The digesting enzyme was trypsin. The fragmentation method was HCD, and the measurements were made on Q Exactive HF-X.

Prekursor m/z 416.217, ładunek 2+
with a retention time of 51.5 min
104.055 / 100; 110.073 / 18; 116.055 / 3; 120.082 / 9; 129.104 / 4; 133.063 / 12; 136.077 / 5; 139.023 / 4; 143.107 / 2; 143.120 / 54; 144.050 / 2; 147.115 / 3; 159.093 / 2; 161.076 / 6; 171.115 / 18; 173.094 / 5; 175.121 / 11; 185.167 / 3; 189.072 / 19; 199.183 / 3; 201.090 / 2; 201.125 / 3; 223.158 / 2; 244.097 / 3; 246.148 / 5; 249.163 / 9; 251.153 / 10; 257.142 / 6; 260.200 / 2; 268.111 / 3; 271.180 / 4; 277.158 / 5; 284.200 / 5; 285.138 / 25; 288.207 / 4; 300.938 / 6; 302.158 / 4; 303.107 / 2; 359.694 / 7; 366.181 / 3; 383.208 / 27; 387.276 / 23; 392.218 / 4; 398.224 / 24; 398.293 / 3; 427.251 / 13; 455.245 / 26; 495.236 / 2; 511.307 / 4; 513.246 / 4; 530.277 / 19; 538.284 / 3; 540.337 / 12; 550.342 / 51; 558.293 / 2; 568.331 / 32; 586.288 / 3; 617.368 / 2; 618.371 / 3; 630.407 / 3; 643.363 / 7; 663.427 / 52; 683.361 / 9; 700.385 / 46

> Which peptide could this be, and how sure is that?
MGIFHLN (0.99)

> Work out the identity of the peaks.
104.06,imm(M)
700.39,y6
383.21,y3
455.25,internal GIFH
398.22,internal IFH
189.07,b2
530.28,y4
110.07,imm(H)
133.06,y1
683.36,y6-NH3
120.08,imm(F)
643.36,y5
161.08,a2
246.15,y2
513.25,y4-NH3
302.16,b3
511.31,internal IFHL
586.29,b5
366.18,y3-NH3
558.29,a5

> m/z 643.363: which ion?
Assignment for m/z 643.363: y5, i.e. the last 5 residues (IFHLN), charge 1+.

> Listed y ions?
y1, y2, y3, y4, y5 and y6.